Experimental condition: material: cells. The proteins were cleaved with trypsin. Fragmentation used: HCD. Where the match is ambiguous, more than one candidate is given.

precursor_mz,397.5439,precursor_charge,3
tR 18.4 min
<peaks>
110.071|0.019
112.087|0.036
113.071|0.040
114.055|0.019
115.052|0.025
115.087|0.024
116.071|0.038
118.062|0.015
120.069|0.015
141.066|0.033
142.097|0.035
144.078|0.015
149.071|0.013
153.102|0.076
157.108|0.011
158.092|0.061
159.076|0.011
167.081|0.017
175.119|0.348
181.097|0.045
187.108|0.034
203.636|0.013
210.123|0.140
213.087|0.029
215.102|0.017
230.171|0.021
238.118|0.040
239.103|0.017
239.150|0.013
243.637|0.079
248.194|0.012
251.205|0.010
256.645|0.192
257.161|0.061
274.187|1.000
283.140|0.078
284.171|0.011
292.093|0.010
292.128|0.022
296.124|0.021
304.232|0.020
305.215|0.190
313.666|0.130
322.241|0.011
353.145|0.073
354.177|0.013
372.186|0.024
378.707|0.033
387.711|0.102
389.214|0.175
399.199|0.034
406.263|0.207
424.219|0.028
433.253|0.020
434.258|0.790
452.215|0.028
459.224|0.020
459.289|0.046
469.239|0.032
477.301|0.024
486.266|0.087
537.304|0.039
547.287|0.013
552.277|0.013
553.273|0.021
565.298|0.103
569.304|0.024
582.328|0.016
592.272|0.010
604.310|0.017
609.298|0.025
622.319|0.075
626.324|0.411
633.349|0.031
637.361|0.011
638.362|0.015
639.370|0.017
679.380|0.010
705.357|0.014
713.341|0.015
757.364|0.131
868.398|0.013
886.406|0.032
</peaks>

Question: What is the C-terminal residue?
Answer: That is arginine (R).

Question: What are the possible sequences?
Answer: [TMTpro]-EMGT[Dehydrated]PDVR (prob. 90%)

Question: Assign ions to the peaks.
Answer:
mz,ion
112.087,immonium R-NH3
113.071,GT[Dehydrated]-CO internal
141.066,GT[Dehydrated] internal
153.102,T[Dehydrated]P-CO internal
157.108,y1-H2O
158.092,y1-NH3
175.119,y1
181.097,T[Dehydrated]P internal
187.108,DV-CO internal
213.087,PD internal
215.102,DV internal
238.118,GT[Dehydrated]P internal
243.637,y4 2+
257.161,y2-NH3
274.187,y2
296.124,T[Dehydrated]PD internal
305.215,intact tag
313.666,y6 2+
353.145,GT[Dehydrated]PD internal
372.186,y3-NH3
389.214,y3
406.263,a1
434.258,b1
469.239,y4-NH3
486.266,y4
537.304,a2
547.287,b2-H2O
552.277,y5-NH3
565.298,b2
569.304,y5
604.310,b3-H2O
609.298,y6-NH3
622.319,b3
626.324,y6
705.357,b4
757.364,y7